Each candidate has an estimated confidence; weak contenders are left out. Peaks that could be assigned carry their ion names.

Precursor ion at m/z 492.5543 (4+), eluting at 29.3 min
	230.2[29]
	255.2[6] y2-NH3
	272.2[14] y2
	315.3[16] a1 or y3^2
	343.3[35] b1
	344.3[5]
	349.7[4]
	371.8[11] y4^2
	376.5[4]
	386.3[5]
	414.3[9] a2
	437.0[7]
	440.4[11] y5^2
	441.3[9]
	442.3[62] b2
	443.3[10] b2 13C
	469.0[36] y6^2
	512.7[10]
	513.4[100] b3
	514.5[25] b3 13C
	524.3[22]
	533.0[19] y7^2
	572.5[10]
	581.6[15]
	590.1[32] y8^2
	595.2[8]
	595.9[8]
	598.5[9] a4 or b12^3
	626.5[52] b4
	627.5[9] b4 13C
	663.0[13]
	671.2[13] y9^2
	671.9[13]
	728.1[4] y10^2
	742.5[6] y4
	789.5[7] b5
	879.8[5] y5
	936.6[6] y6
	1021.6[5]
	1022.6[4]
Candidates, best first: {"(tmt)-LVALYNQGHIK(tmt)PR": 0.99}
Modifications: a TMT 6/10/11-plex tag on the N-terminus and a TMT 6/10/11-plex tag on K11 | Chemical formula: C85[13C]8H153N23[15N]2O21 | Calculated monoisotopic mass: 1966.1882 Da | Error: -0.1 ppm | Intensity explained: 74% | Cleavages seen: 10 of 12 | Protein match: Synaptic vesicle membrane protein VAT-1 homolog (Vat1, Q62465) | Residues whose order the peaks leave open: I10-K11, P12-R13

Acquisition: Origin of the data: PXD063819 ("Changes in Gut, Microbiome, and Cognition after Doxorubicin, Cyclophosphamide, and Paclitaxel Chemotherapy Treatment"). Source species: Mus musculus. Protein cleavage by trypsin. Note that the instrument was Orbitrap Eclipse. The fragment scans are low resolution (about ±0.5 m/z).